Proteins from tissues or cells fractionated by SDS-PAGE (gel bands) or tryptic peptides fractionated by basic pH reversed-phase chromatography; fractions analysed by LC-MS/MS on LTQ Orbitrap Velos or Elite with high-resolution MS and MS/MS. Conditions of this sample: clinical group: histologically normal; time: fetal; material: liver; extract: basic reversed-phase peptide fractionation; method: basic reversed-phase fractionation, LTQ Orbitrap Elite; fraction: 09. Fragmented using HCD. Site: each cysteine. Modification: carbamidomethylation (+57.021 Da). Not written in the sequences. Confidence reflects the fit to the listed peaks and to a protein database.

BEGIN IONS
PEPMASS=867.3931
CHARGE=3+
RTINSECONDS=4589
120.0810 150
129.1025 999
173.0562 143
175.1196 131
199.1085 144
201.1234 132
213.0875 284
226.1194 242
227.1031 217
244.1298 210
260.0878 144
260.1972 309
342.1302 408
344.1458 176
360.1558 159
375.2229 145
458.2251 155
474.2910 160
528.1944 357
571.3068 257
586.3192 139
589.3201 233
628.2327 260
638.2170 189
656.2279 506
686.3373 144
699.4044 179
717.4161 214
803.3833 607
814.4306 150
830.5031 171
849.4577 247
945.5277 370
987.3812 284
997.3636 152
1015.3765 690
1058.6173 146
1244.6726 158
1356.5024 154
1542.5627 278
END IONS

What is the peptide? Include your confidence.
#1 DGSGDSHPDFPEDADIDLKDVDKI (confidence 0.99)

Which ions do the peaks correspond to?
260.1972 (y_2), 375.2229 (y_3), 474.2910 (y_4), 589.3201 (y_5), 717.4161 (y_6), 830.5031 (y_7), 945.5277 (y_8), 1058.6173 (y_9), 1244.6726 (y_11), 173.0562 (b_2), 260.0878 (b_3), 656.2279 (b_7), 1015.3765 (b_10), 1356.5024 (b_13), 1542.5627 (b_15), 571.3068 (y_5-H2O), 699.4044 (y_6-H2O), 638.2170 (b_7-H2O), 997.3636 (b_10-H2O), 628.2327 (a_7), 987.3812 (a_10), 199.1085 (int(PE-CO)), 213.0875 (int(PD)), 227.1031 (int(PE)), 244.1298 (int(KD)), 342.1302 (int(PED)), 344.1458 (int(DID)), 360.1558 (int(PDF)), 458.2251 (int(KDVD)), 528.1944 (int(PEDAD)), 120.0810 (imm. F)

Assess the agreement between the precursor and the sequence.
The calculated value is m/z 867.3927, and the resulting error is +0.5 ppm.